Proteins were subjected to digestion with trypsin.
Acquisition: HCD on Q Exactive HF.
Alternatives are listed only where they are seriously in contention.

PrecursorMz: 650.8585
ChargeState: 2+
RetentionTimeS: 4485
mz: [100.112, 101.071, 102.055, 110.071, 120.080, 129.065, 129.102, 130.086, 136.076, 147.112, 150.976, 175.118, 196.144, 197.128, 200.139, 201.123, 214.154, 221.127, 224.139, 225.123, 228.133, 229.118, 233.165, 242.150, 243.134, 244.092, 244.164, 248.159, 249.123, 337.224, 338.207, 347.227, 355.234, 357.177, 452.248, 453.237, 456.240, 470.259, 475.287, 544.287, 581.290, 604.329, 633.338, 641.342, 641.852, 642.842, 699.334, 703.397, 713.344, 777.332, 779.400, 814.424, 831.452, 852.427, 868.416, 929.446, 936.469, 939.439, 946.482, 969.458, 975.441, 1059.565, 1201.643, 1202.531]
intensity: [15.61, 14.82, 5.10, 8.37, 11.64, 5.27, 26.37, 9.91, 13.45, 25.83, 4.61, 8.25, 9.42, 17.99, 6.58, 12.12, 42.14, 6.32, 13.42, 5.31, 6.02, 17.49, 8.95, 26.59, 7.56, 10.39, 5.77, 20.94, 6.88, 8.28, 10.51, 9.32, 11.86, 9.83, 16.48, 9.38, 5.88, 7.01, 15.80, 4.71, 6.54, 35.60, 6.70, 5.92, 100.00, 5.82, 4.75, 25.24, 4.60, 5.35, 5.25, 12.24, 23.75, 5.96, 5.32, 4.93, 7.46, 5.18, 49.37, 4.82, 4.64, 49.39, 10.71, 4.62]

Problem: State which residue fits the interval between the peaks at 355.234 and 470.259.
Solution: The peaks are 115.025 apart, matching aspartate (D) with residue mass 115.027.

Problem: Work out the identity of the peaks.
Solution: 147.11 (y1 +K), 248.16 (y2 +T), 347.23 (y3 +V), 475.29 (y4 +Q), 604.33 (y5 +E), 703.40 (y6 +V), 831.45 (y7 +Q), 946.48 (y8 +D), 1059.57 (y9 +L), 242.15 (b2 +QL), 355.23 (b3 +L), 470.26 (b4 +D), 129.10 (y1-H2O), 130.09 (y1-NH3), 814.42 (y7-NH3), 224.14 (b2-H2O), 225.12 (b2-NH3), 337.22 (b3-H2O), 338.21 (b3-NH3), 452.25 (b4-H2O), 453.24 (b4-NH3), 581.29 (b5-NH3), 936.47 (b8-H2O), 101.07 (a1), 214.15 (a2), 641.85 (prec-H2O++), 200.14 (QV-CO internal), 201.12 (VT internal), 228.13 (QV internal), 229.12 (LD internal), 244.09 (DQ internal), 357.18 (LDQ internal), 102.06 (E immonium)

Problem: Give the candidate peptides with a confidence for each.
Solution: QLLDQVEQVTK (0.99)

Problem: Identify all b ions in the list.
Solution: b2, b3 and b4.

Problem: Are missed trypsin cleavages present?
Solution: There are none.

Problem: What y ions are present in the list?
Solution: y1, y2, y3, y4, y5, y6, y7, y8 and y9.